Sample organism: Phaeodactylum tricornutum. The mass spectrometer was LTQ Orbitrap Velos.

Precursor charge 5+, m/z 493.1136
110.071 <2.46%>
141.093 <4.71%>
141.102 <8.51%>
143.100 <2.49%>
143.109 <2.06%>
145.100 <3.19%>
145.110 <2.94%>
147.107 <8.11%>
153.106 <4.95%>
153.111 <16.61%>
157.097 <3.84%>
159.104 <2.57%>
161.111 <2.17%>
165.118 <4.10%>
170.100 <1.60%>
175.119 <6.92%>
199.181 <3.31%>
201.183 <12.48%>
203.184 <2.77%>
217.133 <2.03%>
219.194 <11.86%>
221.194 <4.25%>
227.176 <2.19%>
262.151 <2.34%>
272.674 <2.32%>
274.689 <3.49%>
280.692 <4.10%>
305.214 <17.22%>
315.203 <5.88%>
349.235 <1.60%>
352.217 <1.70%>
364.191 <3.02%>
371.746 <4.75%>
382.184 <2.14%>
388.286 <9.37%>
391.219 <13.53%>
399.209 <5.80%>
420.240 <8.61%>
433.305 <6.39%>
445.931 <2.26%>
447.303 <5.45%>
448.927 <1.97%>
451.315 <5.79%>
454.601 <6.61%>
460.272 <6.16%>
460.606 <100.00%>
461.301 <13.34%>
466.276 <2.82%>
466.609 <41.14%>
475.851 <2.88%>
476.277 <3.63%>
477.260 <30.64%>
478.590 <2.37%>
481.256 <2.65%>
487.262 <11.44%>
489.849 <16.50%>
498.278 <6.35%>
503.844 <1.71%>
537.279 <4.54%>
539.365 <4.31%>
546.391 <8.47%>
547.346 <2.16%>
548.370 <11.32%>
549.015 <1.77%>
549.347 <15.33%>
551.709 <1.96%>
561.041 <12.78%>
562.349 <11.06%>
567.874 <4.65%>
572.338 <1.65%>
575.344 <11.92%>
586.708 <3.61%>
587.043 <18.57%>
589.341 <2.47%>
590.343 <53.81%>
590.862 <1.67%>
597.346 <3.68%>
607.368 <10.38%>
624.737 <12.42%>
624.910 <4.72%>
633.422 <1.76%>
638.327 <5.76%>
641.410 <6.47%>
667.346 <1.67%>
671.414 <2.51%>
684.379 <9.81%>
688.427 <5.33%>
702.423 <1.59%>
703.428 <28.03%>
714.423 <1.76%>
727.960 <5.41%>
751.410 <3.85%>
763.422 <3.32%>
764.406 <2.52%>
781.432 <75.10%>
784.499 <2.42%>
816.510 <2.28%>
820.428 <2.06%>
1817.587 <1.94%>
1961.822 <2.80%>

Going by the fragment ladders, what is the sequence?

The precursor's neutral mass is 2460.532 Da, given m/z 493.1136 and charge 5+.

For the y series, read from the C-terminus and start from water plus a proton (19.018):
y1 175.119: +156.101 = R
y2 262.151: +87.032 = S
y3 399.209: +137.058 = H
y4 498.278: +99.069 = V
y5 597.346: +99.068 = V
y6 684.379: +87.033 = S
y7 781.432: +97.053 = P
Last y -> MH+ (whole peptide): 1680.11 = an unread stretch

b series (read from the N-terminus; start 1.007, a proton):
b1 420.240: +419.233 = D with the terminal +304.21
b2 477.260: +57.020 = G
b3 590.343: +113.083 = L/I
b4 703.428: +113.085 = L/I
b5 816.510: +113.082 = L/I

Across the two ladders, b 816.510 to the complement of y 781.432: 864.60 = perhaps K(+304.21) + K(+304.21)

From these steps alone: [iTRAQ8plex]-DGLLL{864.60}PSVVHSR. Leu and Ile weigh the same, so both are written L.

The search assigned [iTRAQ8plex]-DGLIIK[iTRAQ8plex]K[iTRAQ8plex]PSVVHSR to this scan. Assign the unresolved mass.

864.60 = K[iTRAQ8plex]K[iTRAQ8plex] (calculated 864.601)
The whole peptide comes to 2460.531 Da, against 2460.532 measured.

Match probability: 99%
Peak annotations:
immonium H: 110.071
y1: 175.119
internal LI-CO: 199.181
internal LI: 227.176
y2: 262.151
intact tag: 305.214
y3-NH3: 382.184
y7^2: 391.219
y3: 399.209
b1: 420.240
b2: 477.260
y4-NH3: 481.256
y4: 498.278
internal IK[iTRAQ8plex]: 546.391
y9^3: 549.347
b7^3: 561.041
a3: 562.349
b3-H2O: 572.338
y10^3: 587.043
b3: 590.343
y5: 597.346
y8^2: 607.368
y11^3: 624.737
b6^2: 624.910
y6-NH3: 667.346
y6: 684.379
b4: 703.428
y7-H2O: 763.422
y7-NH3: 764.406
y7: 781.432
b5: 816.510